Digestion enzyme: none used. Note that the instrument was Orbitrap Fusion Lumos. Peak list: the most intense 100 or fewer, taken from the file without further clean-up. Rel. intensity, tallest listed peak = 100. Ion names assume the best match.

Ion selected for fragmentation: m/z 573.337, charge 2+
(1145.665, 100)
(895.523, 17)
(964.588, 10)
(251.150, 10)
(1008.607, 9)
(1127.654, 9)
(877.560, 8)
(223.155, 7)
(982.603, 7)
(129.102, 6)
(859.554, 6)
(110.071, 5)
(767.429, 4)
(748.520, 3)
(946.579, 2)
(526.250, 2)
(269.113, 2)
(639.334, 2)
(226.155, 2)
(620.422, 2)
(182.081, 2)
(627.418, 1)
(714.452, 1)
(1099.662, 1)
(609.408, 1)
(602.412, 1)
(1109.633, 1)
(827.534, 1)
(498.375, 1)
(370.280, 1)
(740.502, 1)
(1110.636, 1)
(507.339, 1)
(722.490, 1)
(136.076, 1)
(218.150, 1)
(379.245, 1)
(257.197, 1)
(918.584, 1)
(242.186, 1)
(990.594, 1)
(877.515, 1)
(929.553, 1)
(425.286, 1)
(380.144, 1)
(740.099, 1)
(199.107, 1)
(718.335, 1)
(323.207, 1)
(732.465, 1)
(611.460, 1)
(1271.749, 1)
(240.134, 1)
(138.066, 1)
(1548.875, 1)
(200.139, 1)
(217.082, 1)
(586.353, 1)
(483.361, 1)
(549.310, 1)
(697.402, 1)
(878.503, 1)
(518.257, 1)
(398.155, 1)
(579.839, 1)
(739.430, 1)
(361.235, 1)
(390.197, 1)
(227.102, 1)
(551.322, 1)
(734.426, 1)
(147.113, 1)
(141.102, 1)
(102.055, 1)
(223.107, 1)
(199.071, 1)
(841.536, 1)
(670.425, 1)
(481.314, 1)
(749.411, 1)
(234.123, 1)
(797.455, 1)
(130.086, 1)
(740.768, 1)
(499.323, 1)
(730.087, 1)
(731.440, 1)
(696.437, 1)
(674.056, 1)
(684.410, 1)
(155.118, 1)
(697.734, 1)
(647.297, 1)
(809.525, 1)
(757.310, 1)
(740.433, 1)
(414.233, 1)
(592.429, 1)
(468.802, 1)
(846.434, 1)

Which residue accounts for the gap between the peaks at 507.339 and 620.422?
The match is leucine or isoleucine (L/I): gap 113.083, residue mass 113.084.

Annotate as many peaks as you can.
y1 +Y = 182.08, y2 +S = 269.11, y3 +E = 398.16, y4 +K = 526.25, y5 +L = 639.33, y6 +K = 767.43, y7 +K = 895.52, y8 +L = 1008.61, b2 +HL = 251.15, b3 +K = 379.25, b4 +K = 507.34, b5 +L = 620.42, b6 +K = 748.52, b7 +E = 877.56, b8 +S = 964.59, y3-H2O = 380.14, y6-H2O = 749.41, y7-H2O = 877.52, y7-NH3 = 878.50, y8-H2O = 990.59, b3-H2O = 361.24, b5-H2O = 602.41, b7-H2O = 859.55, b8-H2O = 946.58, a2 = 223.16, a5 = 592.43, prec = 1145.67, ES-H2O internal = 199.07, ES internal = 217.08, LK internal = 242.19, KK internal = 257.20, LKK internal = 370.28, KKLK internal = 498.38, KLKE internal = 499.32, imm E = 102.06, imm H = 110.07, imm Y = 136.08

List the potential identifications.
HLKKLKESY (99%)

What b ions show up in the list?
b2, b3, b4, b5, b6, b7 and b8.

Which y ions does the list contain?
y1, y2, y3, y4, y5, y6, y7 and y8.

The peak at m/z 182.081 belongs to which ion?
The peak at m/z 182.081 is the ion y1, which here means the last residue (Y), charge 1+.